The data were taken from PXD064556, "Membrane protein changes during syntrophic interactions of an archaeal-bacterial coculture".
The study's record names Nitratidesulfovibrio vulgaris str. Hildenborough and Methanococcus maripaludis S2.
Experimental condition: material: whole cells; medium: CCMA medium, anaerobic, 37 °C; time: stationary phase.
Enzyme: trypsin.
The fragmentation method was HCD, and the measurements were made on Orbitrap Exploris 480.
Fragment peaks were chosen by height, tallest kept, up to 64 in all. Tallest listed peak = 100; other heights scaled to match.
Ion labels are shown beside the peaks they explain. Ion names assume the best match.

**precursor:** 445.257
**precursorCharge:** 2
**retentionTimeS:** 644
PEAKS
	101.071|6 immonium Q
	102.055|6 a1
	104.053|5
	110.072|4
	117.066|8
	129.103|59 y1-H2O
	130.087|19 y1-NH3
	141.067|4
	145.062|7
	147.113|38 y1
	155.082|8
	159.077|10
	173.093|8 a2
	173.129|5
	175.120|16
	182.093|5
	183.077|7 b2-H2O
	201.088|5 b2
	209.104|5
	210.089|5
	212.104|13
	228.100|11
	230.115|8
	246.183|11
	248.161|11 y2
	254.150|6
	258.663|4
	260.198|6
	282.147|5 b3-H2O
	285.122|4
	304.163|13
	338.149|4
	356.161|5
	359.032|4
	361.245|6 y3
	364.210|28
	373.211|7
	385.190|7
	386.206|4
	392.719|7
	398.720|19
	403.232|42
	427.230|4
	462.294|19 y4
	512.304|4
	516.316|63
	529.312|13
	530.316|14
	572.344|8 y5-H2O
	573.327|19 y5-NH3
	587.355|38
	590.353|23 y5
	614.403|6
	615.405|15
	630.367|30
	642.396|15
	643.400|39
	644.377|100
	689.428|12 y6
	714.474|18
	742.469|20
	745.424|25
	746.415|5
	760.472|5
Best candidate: EAVQTLTK, probability 0.99
Formula: C38H68N10O14 | Calculated mass: 888.4916 Da | Matched intensity: 26% | Bond coverage: 6 of 7 | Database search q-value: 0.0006 | From protein: Reductase, transmembrane subunit, putative (DVU_1286, Q72CJ7) | Location: 231-238 | Species: Nitratidesulfovibrio vulgaris | Neutral mass: 888.499 Da
Probable second peptide in the scan: GSTGALVER, charge 2, m/z 445.24; its peaks: 145.062 [b2]; 175.120 [y1]; 304.163 [y2]; 403.232 [y3]; 516.316 [y4]; 587.355 [y5]; 644.377 [y6]; 745.424 [y7]